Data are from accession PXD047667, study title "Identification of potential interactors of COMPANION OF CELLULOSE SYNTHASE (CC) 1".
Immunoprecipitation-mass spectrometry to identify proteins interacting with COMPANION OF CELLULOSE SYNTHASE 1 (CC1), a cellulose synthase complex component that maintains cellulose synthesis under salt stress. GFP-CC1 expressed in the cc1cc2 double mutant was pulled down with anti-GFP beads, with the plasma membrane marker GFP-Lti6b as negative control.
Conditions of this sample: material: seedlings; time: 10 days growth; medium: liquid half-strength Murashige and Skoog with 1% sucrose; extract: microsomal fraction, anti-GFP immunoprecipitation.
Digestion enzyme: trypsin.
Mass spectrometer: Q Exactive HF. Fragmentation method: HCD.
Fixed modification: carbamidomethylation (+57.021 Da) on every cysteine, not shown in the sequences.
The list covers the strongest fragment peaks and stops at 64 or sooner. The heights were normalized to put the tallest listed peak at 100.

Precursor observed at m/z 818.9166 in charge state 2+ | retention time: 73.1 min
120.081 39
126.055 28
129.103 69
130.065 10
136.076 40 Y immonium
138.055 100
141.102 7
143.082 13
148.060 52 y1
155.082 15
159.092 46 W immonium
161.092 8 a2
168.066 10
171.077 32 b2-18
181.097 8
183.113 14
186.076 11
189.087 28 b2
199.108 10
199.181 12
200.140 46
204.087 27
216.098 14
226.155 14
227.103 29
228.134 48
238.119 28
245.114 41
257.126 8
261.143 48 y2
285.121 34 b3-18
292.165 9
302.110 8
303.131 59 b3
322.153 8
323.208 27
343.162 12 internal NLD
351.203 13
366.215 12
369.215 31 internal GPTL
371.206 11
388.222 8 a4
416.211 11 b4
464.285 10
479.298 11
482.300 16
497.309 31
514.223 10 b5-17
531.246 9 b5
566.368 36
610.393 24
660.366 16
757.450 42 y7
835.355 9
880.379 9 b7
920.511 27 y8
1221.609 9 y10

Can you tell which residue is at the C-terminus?
Glutamate, written E.

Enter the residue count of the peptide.
Peptide length = 14 residues.

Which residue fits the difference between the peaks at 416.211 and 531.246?
The match is aspartate (D): gap 115.035, residue mass 115.027.

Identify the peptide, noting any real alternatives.
STNLDWYKGPTLLE - 99%

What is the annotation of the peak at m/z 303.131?
Ion b3 is the peak at m/z 303.131: the first 3 residues (STN), charge 1+.

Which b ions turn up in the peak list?
b2, b3, b4, b5 and b7.